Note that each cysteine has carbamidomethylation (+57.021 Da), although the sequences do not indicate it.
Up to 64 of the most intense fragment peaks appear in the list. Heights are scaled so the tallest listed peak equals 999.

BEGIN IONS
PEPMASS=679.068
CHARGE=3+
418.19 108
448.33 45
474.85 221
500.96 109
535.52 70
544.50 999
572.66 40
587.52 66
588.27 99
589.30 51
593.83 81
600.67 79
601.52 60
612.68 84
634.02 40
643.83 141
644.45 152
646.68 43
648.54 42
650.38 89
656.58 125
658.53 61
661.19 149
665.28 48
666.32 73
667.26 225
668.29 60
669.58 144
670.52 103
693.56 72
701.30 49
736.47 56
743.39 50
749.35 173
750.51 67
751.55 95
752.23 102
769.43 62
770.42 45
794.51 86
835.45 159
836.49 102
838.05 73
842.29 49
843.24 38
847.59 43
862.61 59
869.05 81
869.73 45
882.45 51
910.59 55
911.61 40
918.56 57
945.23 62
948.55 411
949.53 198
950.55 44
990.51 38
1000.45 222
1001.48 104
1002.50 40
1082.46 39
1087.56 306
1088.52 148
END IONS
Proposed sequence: ANLRPAIVLPQLVDSSTLK (secure, 99%)
Formula: C91H159N25O27 | Share of listed intensity explained: 52% | Bond coverage: 9 of 18 | From protein: 3-isopropylmalate dehydrogenase (KP509_37G068000, A0A8T2Q8P5) | Organism: Ceratopteris richardii | Measured neutral mass: 2034.182 Da
Peak annotations: b8++ 418.19; y4 448.33; b9++ 474.85; y10++ 544.50; b12++ 643.83; y6 or y12++ 650.38; b13++ 693.56; b7 736.47; y7 749.35; y7 isotope 750.51; b15++ 794.51; b8 835.45; b8 isotope 836.49; b16++ 838.05; y16++ 869.05; b9 948.55; b9 isotope 949.53; y9 990.51; y10 1087.56; y10 isotope 1088.52

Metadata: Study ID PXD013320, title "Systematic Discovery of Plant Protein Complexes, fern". The origin of the sample is Ceratopteris richardii. Native protein complexes of fern (Ceratopteris richardii) frond extract were separated by size exclusion chromatography to profile co-fractionating proteins. Runs are consecutive fractions of a single separation, with no treatment comparison. The sample: run type: fraction series; material: frond extract; extract: native extract, size exclusion chromatography. enzyme=trypsin. Mass spectrometer used: Orbitrap Fusion. MS2 resolution: low (0.5 m/z tolerance).